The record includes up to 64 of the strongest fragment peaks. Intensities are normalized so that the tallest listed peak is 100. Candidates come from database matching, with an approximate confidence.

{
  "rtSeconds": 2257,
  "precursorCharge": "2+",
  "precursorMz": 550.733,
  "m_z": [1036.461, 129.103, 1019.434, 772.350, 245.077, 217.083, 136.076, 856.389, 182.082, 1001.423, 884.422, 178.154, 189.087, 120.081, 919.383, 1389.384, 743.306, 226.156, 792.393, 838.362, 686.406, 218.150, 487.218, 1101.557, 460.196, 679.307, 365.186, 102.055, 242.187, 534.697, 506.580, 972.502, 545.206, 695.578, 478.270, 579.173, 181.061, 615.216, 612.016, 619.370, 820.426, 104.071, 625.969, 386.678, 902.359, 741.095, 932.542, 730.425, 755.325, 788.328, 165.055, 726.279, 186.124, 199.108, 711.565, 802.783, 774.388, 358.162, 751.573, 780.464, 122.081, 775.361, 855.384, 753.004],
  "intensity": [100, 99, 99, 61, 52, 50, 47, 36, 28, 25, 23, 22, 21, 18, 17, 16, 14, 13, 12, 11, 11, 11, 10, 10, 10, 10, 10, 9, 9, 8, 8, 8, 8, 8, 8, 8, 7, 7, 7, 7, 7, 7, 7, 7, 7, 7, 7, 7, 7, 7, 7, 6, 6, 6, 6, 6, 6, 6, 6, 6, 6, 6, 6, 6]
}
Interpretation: DELKGDNM(ox)Y - near certain, 99%
Modifications: oxidation on M8
Theoretical neutral mass: 1099.4492 Da
Matched intensity: 35%
Residues the ladder does not order: D1-E2, K4-N7
Matched peaks: 182.082 [y1], 743.306 [y6], 856.389 [y7], 245.077 [b2], 358.162 [b3], 772.350 [b7], 386.678 [b7^2], 919.383 [b8], 460.196 [b8^2], 679.307 [y6-64], 726.279 [y6-17], 792.393 [y7-64], 755.325 [b7-17], 855.384 [b8-64], 902.359 [b8-17], 217.083 [a2], 102.055 [Imm-E], 136.076 [Imm-Y]

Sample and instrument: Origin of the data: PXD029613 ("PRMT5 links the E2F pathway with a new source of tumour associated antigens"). The sample was taken from Homo sapiens. Experimental condition: strain: HCT116; material: colon cancer cells. The peptides under study were measured in the absence of a protease digestion step. Mass spectrometer: Orbitrap Fusion Lumos.